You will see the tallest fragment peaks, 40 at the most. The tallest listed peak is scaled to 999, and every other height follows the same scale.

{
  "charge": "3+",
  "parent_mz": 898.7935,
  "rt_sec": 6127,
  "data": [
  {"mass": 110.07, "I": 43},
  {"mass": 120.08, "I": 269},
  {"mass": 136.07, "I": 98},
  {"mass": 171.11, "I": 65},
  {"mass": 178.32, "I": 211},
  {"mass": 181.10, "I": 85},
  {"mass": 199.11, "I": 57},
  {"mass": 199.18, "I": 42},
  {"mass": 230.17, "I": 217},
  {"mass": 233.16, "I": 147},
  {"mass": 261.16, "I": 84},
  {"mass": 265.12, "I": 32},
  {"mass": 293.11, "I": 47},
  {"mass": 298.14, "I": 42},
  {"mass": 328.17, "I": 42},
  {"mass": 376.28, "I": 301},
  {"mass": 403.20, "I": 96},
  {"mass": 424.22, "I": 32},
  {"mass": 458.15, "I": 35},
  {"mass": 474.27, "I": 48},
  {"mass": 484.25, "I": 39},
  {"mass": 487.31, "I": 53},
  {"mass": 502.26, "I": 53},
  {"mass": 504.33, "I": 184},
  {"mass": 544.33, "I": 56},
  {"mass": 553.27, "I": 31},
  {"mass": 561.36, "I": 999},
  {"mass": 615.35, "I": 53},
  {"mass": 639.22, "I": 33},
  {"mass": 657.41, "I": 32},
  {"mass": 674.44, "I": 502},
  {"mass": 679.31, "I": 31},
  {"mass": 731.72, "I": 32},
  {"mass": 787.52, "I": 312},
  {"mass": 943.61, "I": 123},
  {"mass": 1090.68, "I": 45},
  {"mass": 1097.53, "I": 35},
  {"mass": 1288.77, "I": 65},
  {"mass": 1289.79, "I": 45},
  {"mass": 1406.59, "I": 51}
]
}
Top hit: FIYEGSSDFSC(cam)LPTFGVIIGQK(tmt) (0.99)
Modifications: carbamidomethylation on C11 and a TMT 6/10/11-plex tag on K22; Theoretical neutral mass: 2693.3614 Da; Matched intensity: 85%; Bond coverage: 11 of 21; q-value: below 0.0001; From protein: Peroxisomal multifunctional enzyme type 2 (HSD17B4, P51659); Precursor neutral mass: 2693.359 Da; Order taken from the database: F1-I2, G5-L12, P13-T14, G16-V17
Peak annotations:
| m/z | ion |
|---|---|
| 376.28 | y1+ |
| 504.33 | y2+ |
| 561.36 | y3+ |
| 674.44 | y4+ |
| 787.52 | y5+ |
| 943.61 | y7+ |
| 1090.68 | y8+ |
| 261.16 | b2+ |
| 424.22 | b3+ |
| 553.27 | b4+ |
| 1406.59 | b12+ |
| 487.31 | y2-NH3+ |
| 544.33 | y3-NH3+ |
| 657.41 | y4-NH3+ |
| 679.31 | b6-H2O+ |
| 233.16 | a2+ |
| 171.11 | internal IG |
| 181.10 | internal PT-H2O |
| 199.11 | internal PT |
| 265.12 | internal YE-CO |
| 293.11 | internal YE |
| 403.20 | internal PTFG |
| 502.26 | internal PTFGV |
| 615.35 | internal PTFGVI |
| 120.08 | F immonium |
| 136.07 | Y immonium |
| 230.17 | intact tag |

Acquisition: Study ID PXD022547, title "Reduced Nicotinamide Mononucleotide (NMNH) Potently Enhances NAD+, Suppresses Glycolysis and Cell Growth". The sample analysed here came from Homo sapiens. The sample: material: cultured cells. Proteolysis was carried out with trypsin. Spectra from Orbitrap Fusion Lumos, fragmentation method HCD.